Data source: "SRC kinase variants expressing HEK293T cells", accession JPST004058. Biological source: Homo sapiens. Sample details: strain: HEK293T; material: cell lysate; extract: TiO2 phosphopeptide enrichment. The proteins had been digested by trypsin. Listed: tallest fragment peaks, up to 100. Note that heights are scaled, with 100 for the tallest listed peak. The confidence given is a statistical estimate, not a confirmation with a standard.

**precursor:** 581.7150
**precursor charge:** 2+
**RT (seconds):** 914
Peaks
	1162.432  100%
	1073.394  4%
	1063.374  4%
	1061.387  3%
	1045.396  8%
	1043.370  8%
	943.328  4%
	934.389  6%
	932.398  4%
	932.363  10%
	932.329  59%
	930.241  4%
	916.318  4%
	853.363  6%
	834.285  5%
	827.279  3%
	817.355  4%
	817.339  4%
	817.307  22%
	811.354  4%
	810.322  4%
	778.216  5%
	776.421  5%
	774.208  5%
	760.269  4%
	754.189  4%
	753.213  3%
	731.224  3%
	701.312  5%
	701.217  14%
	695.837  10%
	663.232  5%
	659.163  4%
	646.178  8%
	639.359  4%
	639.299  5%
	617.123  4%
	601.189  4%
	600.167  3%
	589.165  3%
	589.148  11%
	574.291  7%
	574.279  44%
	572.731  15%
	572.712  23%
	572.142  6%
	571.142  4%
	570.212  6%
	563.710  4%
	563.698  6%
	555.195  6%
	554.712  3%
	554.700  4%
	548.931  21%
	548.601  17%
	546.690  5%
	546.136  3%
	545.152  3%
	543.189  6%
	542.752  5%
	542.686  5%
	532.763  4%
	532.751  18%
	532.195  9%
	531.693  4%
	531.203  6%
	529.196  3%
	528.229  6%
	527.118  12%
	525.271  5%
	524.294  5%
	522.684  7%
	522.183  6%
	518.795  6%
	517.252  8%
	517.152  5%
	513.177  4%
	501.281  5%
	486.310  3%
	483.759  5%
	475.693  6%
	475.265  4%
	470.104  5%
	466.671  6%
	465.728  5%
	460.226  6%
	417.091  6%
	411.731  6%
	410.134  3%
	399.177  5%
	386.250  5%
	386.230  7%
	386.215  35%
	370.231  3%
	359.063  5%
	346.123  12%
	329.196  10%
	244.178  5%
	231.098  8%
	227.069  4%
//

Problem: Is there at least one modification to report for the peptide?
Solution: Yes, the peptide has phosphorylation on Y4.

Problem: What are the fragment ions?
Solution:
329.20 → y(3)
386.22 → y(4)
517.25 → y(5)
574.28 → y(6)
817.31 → y(7)
932.33 → y(8)
466.67 → y(8)++
1061.39 → y(9)
231.10 → b(2)
346.12 → b(3)
589.15 → b(4)
646.18 → b(5)
1043.37 → y(9)-H2O
522.18 → y(9)-H2O++
522.68 → y(9)-NH3++
571.14 → b(4)-H2O
572.71 → p-H2O++
1162.43 → p

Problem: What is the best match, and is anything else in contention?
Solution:
- TEDY[Phospho]GMGPGR (firm, 99%)

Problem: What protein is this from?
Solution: Mediator of RNA polymerase II transcription subunit 12 (MED12, Q93074), residues 1799 to 1808.

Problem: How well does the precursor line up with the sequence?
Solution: Calc. m/z 581.7154, error -0.6 ppm.